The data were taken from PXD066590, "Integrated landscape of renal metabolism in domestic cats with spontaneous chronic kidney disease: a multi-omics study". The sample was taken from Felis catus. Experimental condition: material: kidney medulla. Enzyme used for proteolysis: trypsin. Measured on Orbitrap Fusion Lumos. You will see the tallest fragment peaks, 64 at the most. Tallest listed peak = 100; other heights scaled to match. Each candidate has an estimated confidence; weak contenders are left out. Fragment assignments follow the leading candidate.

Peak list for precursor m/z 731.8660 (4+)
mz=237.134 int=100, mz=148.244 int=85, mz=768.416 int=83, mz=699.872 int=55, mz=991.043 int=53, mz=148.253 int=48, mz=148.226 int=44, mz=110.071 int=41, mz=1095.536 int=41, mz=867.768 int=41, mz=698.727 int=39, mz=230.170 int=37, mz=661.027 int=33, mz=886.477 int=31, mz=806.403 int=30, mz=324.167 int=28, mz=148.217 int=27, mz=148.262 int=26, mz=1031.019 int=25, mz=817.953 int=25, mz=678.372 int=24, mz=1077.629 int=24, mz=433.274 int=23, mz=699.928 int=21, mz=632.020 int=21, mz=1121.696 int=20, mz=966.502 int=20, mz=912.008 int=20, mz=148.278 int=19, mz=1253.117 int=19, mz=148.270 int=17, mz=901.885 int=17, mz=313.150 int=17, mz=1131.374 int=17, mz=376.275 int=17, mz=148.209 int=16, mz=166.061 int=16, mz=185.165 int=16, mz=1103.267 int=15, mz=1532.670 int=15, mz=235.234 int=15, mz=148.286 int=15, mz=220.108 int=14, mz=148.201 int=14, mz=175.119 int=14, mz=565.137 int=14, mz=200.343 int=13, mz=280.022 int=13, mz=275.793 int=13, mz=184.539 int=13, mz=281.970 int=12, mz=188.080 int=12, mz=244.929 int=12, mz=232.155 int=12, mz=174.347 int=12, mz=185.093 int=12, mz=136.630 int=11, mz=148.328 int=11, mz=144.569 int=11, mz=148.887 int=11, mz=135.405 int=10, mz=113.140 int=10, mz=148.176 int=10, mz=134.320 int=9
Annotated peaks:
- 175.119: y1 +R
- 433.274: y5++
- 1077.629: y7 +PD
- 768.416: y11++
- 817.953: y12++ +V
- 886.477: y13++ +H
- 966.502: y14++ +C[+57.0215]
- 1031.019: y15++ +E
- 1095.536: y16++ +E
- 867.768: y21+++
- 237.134: b2 +VH
- 324.167: b3 +S
- 806.403: b20+++
- 313.150: int. PSGA
- 110.071: imm(H)
- 230.170: intact tag
Top candidate: VHSPSGAVEEC[+57.0215]HVSELEPDK[+229.1629]YAVR, probability 99%
Protein match: Calponin-homology (CH) domain-containing protein (FLNB, A0ABI7YC43)
Organism: Felis catus
Measured neutral mass: 2923.435 Da